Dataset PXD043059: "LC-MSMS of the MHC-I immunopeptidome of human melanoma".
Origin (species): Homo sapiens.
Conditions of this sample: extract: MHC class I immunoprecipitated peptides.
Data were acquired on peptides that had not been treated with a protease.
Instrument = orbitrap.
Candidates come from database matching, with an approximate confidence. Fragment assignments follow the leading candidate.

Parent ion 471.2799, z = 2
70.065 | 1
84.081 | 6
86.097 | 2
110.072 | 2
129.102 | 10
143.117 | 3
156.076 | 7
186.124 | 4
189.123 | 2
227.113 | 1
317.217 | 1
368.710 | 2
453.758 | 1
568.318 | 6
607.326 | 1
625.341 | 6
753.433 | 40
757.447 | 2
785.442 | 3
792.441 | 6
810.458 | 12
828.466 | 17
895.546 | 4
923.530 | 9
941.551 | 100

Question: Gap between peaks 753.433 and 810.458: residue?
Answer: Gap of 57.025 observed, consistent with residue mass 57.021 for glycine (G).

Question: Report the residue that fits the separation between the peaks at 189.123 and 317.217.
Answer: It works out to 128.094, which fits lysine (K) (residue mass 128.095).

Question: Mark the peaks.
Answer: 189.123 (y2 +GL), 317.217 (y3 +K), 568.318 (b5), 625.341 (b6 +G), 753.433 (b7 +K), 810.458 (b8 +G), 607.326 (b6-H2O), 368.710 (b7-NH3^2), 792.441 (b8-H2O), 941.551 (precursor), 70.065 (imm(P)), 84.081 (imm(K-NH3)), 86.097 (imm(L/I))

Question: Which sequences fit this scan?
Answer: GPREKGKGL
Reliability: 0.95
Other candidates: -